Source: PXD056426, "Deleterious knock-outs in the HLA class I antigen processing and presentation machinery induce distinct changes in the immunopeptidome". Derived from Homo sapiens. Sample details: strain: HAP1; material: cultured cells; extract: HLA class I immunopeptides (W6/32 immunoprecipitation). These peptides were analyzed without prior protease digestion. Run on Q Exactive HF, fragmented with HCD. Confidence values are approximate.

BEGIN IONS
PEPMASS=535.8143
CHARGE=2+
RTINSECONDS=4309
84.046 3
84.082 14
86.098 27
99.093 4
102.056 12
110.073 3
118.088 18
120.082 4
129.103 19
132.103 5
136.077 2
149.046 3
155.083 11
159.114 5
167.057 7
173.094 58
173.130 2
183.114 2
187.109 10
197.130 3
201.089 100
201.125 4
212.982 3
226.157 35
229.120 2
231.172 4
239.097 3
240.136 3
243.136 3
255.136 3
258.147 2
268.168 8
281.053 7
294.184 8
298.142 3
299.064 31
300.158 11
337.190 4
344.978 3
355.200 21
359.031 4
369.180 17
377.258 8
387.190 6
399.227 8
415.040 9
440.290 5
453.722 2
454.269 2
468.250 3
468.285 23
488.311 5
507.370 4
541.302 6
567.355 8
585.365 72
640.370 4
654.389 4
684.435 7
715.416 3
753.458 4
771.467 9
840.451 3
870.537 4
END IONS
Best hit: AEVSVPKELV
Chance of being right: 99%
Alternative assignments: n/a
PTMs: none
Share of listed intensity explained: 73%
Bonds covered: 7 of 9
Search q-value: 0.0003
Protein match: Leukotriene A-4 hydrolase (LTA4H, P09960)
Taxon: Homo sapiens
Observed mass: 1069.614 Da
Fragment matches: 118.088 [y1], 231.172 [y2], 488.311 [y4], 585.365 [y5], 684.435 [y6], 771.467 [y7], 870.537 [y8], 201.089 [b2], 300.158 [b3], 387.190 [b4], 840.451 [b8], 567.355 [y5-H2O], 753.458 [y7-H2O], 369.180 [b4-H2O], 468.250 [b5-H2O], 173.094 [a2], 159.114 [internal-VS-CO], 187.109 [internal-VS], 197.130 [internal-VP], 201.125 [internal-EV-CO], 226.157 [internal-PK], 229.120 [internal-EV], 240.136 [internal-KE-H2O], 243.136 [internal-EL], 258.147 [internal-KE], 337.190 [internal-PKE-H2O], 355.200 [internal-PKE], 454.269 [internal-VPKE], 468.285 [internal-PKEL], 84.046 [imm(E-H2O)], 84.082 [imm(K-NH3)], 86.098 [imm(L/I)], 102.056 [imm(E)]